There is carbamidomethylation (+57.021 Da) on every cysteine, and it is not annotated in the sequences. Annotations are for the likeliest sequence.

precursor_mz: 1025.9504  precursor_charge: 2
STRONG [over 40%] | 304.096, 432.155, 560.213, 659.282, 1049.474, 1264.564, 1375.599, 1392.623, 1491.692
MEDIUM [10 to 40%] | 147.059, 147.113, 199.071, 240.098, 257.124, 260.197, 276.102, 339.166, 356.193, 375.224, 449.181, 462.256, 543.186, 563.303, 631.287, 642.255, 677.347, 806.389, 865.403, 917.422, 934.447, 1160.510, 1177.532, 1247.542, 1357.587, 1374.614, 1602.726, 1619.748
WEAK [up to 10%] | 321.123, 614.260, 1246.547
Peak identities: y1 +K 147.113, y2 +L 260.197, y3 +D 375.224, y4 +S 462.256, y5 +T 563.303, y6 +N 677.347, y7 +E 806.389, y8 +Q 934.447, y9 +D 1049.474, y10 +Q 1177.532, y11 +S 1264.564, y12 +Q 1392.623, y13 +V 1491.692, y14 +Q 1619.748, b2 +CE(+14.02) 304.096, b3 +Q 432.155, b4 +Q 560.213, b5 +V 659.282, y8-NH3 917.422, y10-NH3 1160.510, y11-H2O 1246.547, y11-NH3 1247.542, y12-H2O 1374.614, y12-NH3 1375.599, y14-NH3 1602.726, y15-H2O++ 865.403, b4-NH3 543.186, b5-NH3 642.255, a2 276.102, a5 631.287, int QQ 257.124, int QQV 356.193
Interpretation: CE(+14.02)QQVQSQDQENTSDLK, 0.90
Chemical formula: C80H131N25O36S; Monoisotopic mass: 2049.8909 Da; Precursor error: -2.3 ppm; Bonds covered: 15 of 16; Protein: Leucine-rich repeat flightless-interacting protein 1 (Lrrfip1, Q3UZ39); Protein positions: 311-327; Taxon: Mus musculus; Measured neutral mass: 2049.886 Da

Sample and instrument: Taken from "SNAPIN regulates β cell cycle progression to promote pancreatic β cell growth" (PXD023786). Sample from Mus musculus. The protease used was trypsin. Mass spectrometer Orbitrap Fusion Lumos, fragmentation HCD.